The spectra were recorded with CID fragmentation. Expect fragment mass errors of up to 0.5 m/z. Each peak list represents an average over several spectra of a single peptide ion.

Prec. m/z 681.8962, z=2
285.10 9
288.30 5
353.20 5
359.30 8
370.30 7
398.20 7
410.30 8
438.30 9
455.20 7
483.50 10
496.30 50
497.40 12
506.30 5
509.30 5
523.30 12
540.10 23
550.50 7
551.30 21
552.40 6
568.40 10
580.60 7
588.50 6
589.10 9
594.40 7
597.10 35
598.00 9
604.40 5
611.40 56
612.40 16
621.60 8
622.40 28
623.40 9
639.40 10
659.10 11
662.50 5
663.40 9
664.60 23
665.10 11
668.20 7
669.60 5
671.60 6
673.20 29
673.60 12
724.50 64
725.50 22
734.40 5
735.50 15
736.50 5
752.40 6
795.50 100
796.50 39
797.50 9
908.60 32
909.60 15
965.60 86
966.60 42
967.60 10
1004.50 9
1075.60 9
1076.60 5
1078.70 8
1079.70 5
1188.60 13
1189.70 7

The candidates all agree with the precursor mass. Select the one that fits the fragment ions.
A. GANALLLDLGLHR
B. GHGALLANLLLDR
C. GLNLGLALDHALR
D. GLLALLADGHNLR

Best fit: C

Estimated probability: 99%
Ions assigned: y2 (288.30), y3 (359.30), y4 (496.30), y5 (611.40), y6 (724.50), y7 (795.50), y8 (908.60), y9 (965.60), y9++ (483.50), y10 (1078.70), y10++ (540.10), y11++ (597.10), b3 (285.10), b6 (568.40), b7 (639.40), b8 (752.40), b10 (1004.50), b11 (1075.60), b12 (1188.60), y5-NH3 (594.40), b5-NH3 (438.30), b6-H2O (550.50), b6-NH3 (551.30), b7-NH3 (622.40), b8-H2O (734.40), b8-NH3 (735.50), a4 (370.30), prec-H2O++ (673.20), y4 iso1 (497.40), b6-NH3 iso1 (552.40), y5 iso1 (612.40), b7-NH3 iso1 (623.40), y6 iso1 (725.50), b8-NH3 iso1 (736.50), y7 iso1 (796.50), y8 iso1 (909.60), y9 iso1 (966.60), b11 iso1 (1076.60), y10 iso1 (1079.70), b12 iso1 (1189.70)